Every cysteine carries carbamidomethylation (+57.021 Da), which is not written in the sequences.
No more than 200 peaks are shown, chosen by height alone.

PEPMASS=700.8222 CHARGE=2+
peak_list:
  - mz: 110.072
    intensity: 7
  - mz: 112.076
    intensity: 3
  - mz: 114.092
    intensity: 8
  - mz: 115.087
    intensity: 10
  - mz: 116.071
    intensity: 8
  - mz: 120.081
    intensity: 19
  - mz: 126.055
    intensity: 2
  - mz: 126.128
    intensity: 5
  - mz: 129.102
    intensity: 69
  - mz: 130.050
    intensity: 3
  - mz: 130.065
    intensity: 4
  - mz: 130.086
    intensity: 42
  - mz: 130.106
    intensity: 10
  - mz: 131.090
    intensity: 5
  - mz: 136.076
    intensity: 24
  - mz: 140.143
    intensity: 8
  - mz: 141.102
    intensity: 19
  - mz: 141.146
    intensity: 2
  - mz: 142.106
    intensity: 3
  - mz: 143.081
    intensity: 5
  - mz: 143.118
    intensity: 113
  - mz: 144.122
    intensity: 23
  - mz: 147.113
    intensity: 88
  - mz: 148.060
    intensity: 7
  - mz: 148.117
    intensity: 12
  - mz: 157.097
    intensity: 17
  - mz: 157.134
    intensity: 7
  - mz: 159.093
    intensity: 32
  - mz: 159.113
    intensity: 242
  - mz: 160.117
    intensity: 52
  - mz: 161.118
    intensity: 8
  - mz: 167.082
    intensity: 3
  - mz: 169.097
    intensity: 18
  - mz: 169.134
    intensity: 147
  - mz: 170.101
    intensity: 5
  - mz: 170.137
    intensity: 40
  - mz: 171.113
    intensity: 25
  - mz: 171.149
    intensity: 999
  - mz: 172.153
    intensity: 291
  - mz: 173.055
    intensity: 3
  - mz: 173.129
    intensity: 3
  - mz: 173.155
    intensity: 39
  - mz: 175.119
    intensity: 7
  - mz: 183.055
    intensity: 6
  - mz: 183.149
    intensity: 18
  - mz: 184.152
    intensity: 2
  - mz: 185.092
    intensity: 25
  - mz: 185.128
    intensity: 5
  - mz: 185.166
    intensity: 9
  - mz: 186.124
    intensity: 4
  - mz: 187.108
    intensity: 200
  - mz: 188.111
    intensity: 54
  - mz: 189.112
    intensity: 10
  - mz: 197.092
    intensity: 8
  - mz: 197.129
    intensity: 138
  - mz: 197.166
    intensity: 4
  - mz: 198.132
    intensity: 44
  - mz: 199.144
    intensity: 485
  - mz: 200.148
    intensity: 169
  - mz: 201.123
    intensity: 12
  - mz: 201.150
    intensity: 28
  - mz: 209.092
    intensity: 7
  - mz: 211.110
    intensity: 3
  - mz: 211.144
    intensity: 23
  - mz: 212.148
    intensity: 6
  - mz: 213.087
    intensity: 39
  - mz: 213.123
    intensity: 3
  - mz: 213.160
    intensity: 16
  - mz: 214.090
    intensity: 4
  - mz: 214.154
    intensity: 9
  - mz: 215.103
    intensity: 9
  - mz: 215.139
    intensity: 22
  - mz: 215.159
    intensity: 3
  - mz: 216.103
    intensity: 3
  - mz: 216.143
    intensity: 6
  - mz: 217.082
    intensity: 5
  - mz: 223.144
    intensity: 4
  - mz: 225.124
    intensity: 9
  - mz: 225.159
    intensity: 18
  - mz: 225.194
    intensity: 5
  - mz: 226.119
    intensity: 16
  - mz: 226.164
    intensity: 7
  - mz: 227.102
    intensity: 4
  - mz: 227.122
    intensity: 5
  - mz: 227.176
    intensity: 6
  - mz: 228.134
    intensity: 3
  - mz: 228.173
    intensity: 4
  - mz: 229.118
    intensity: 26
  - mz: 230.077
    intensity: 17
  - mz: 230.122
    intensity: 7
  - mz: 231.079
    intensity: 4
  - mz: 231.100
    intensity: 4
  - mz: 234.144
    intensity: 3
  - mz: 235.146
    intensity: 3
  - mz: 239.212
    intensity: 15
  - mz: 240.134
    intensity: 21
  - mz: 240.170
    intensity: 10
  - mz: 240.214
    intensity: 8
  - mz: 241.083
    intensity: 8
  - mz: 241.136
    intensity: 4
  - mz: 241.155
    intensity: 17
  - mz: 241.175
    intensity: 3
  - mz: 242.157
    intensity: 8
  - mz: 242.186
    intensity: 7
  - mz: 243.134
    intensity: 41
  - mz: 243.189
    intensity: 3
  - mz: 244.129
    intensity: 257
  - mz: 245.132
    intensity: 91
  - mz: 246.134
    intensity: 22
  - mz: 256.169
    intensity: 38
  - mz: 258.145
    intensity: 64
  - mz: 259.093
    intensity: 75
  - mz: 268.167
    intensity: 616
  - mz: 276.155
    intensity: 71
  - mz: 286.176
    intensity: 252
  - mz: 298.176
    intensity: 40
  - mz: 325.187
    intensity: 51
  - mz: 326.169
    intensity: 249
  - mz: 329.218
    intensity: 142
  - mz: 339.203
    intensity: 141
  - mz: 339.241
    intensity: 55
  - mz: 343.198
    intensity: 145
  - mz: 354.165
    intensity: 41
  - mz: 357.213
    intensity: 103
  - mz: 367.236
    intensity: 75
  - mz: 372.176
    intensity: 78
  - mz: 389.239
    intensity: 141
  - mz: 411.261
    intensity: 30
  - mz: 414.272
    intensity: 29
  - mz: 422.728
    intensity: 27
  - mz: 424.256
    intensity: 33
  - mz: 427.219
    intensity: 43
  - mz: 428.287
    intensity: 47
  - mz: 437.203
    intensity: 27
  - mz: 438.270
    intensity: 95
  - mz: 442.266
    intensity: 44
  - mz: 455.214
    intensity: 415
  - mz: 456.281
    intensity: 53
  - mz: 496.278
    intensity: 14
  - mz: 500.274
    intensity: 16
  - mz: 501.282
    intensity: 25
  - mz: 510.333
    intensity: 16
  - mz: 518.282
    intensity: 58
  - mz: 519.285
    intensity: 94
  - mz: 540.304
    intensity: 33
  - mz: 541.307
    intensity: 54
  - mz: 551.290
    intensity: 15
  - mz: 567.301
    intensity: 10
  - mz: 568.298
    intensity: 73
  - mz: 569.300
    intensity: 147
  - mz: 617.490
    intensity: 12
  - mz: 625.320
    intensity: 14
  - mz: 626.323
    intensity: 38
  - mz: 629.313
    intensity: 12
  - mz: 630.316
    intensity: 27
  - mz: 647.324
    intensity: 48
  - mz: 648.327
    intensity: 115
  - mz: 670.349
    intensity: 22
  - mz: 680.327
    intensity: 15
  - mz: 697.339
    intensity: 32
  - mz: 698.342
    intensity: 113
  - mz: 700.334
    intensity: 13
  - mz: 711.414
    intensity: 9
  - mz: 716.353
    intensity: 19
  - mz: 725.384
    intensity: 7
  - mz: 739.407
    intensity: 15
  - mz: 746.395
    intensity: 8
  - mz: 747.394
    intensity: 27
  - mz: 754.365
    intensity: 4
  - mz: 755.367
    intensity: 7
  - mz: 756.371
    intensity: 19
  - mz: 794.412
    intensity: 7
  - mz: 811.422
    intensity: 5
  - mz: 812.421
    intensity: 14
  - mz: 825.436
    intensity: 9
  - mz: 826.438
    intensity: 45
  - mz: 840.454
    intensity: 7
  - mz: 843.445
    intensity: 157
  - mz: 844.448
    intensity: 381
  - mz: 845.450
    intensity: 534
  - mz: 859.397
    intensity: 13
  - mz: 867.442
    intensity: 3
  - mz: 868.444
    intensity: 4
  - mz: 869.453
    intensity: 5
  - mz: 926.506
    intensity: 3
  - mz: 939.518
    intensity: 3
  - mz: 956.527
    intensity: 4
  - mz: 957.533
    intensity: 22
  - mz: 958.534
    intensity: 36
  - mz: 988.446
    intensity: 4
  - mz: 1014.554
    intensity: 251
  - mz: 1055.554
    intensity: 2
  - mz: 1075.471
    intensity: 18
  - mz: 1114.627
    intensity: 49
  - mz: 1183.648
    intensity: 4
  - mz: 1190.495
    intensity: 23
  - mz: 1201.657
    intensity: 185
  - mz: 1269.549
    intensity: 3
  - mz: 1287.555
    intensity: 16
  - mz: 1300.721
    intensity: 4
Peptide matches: {"IPDSEYESFWK": 0.90}
Modified residues: none | Elemental formula: C66H89N13O21 | Monoisotopic mass: 1399.6296 Da | Precursor neutral mass: 1399.630 Da | Residues whose order the peaks leave open: Y6-W10
Peaks accounted for: Imm-F at 120.081, y1-H2O at 129.102, y1-NH3 at 130.086, y1-NH3 isotope at 131.090, Imm-Y at 136.076, y1 at 147.113, y1 isotope at 148.117, Imm-W at 159.093, a2 at 183.149, a2 isotope at 184.152, b2 at 211.144, b2 isotope at 212.148, a3 at 298.176, b3 at 326.169, y6 at 859.397, y7 at 988.446, y8 at 1075.471, y9 at 1190.495, y10-H2O at 1269.549, y10 at 1287.555

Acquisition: Species in the dataset: Spodoptera frugiperda and Trichoplusia ni. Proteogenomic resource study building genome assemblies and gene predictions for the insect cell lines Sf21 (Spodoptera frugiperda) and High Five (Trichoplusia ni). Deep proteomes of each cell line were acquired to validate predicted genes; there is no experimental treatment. The sample: strain: Sf21; material: cells; extract: tryptic peptides, high pH reversed-phase prefractionated; method: MaxQuant Andromeda peak list, HCD FTMS. Protein cleavage by trypsin. Fragment peaks have been charge-reduced to 1+ wherever their charge could be determined.